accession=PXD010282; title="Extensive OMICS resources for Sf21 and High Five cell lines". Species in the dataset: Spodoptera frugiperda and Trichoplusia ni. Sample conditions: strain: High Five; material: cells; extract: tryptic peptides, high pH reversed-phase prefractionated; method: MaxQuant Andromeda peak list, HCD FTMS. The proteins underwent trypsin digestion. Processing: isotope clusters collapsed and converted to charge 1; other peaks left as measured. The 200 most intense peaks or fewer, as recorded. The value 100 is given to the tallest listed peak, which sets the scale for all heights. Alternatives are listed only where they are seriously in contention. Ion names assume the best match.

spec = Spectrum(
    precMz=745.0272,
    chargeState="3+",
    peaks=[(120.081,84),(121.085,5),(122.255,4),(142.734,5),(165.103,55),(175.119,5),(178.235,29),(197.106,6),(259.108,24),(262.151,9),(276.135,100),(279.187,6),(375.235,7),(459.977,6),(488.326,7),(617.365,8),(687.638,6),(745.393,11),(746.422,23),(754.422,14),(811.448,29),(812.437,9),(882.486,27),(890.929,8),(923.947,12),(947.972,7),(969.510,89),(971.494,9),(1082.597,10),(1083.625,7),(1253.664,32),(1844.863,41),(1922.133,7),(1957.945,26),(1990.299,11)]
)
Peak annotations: 276.135 b2, 969.510 y9, 120.081 F immonium, 1844.863 y18, 1253.664 y12, 811.448 y7, 882.486 y8, 1957.945 y19, 259.108 b2-NH3, 754.422 y6, 1082.597 y10, 262.151 y2, 617.365 y5, 488.326 y4, 375.235 y3, 175.119 y1, 121.085 F immonium M+1
Hits:
  FQIGGSDQM[Oxidation]GNISAGHELISR, probability 0.99
Molecular formula: C93H149N29O33S
Precursor error: +0.2 ppm
Residues the ladder does not order: F1-Q2, G4-M9, G10-N11